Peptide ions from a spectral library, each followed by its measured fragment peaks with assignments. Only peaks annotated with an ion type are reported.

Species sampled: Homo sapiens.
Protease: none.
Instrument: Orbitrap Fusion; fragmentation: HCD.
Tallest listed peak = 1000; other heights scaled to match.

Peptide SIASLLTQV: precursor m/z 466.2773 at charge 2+
84.044(137) <immonium Q-NH3>
86.096(494) <immonium L/I>
101.071(112) <immonium Q>
118.086(244) <y1>
159.076(25) <int(AS)>
173.128(1000) <a2>
183.113(89) <b2-H2O>
197.129(25) <int(LT-H2O)>
201.123(417) <b2>
212.103(53) <int(TQ-H2O)>
215.139(34) <int(LT)>
228.134(126) <y2-H2O>
229.118(152) <y2-NH3>
230.114(132) <int(TQ)>
246.145(109) <y2>
254.150(130) <b3-H2O>
272.161(134) <b3>
330.166(69) <y3-NH3>
341.182(110) <b4-H2O>
347.192(164) <y3>
359.193(57) <b4>
385.245(40) <int(IASL)>
444.282(24) <a5>
454.266(127) <b5-H2O>
457.271(31) <precursor-H2O²⁺>
460.277(50) <y4>
472.277(68) <b5>
567.350(102) <b6-H2O>
585.361(100) <b6>
660.392(31) <y6>
668.397(71) <b7-H2O>
686.409(43) <b7>
713.419(54) <y7-H2O>
714.410(30) <y7-NH3>
731.429(164) <y7>
796.455(58) <b8-H2O>
814.465(72) <b8>
Conf.: very high